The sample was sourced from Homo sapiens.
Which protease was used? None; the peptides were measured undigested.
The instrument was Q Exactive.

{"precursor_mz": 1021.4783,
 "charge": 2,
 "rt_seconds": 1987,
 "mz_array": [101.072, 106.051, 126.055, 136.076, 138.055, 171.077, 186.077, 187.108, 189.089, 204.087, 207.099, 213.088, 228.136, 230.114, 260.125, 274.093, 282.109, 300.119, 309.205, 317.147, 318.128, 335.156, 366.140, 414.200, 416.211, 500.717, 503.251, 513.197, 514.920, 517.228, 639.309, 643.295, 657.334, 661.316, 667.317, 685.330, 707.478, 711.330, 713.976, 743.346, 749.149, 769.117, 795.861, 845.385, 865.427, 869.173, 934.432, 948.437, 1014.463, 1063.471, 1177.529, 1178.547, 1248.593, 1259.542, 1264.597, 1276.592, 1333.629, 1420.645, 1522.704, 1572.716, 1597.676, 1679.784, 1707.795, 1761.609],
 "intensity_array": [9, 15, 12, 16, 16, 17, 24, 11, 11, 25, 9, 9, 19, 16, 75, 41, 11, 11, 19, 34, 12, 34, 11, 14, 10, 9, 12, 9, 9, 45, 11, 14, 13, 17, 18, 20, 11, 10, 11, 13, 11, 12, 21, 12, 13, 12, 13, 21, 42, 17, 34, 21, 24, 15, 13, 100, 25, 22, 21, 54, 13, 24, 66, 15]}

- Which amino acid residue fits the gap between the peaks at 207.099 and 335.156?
  A gap of 128.057 fits glutamine (Q), residue mass 128.059.

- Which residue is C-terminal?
  The residue is serine (S).

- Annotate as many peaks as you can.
  - 106.051: y1
- 207.099: y2
- 335.156: y3
- 865.427: y9
- 685.330: b6
- 1014.463: b9
- 1177.529: b10
- 1276.592: b11
- 1333.629: b12
- 667.317: b12++
- 1420.645: b13
- 1707.795: b16
- 189.089: y2-H2O
- 317.147: y3-H2O
- 318.128: y3-NH3
- 416.211: y4-H2O
- 503.251: y5-H2O
- 795.861: b15-H2O++
- 845.385: b16-H2O++
- 657.334: a6
- 101.072: immonium Q
- 136.076: immonium Y

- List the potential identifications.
  VEGNREPTMYVGSTSVQTS
P(correct): 0.99

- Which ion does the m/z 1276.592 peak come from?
  You are looking at b11 at m/z 1276.592, which corresponds to the first 11 residues (VEGNREPTMYV), charge 1+.

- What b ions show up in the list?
  b6, b9, b10, b11, b12, b13 and b16.

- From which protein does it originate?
  Complement C1s subcomponent (C1S, P09871), residues 477 to 495.

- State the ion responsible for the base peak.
  At m/z 1276.592: b11, corresponding to the first 11 residues (VEGNREPTMYV), charge 1+.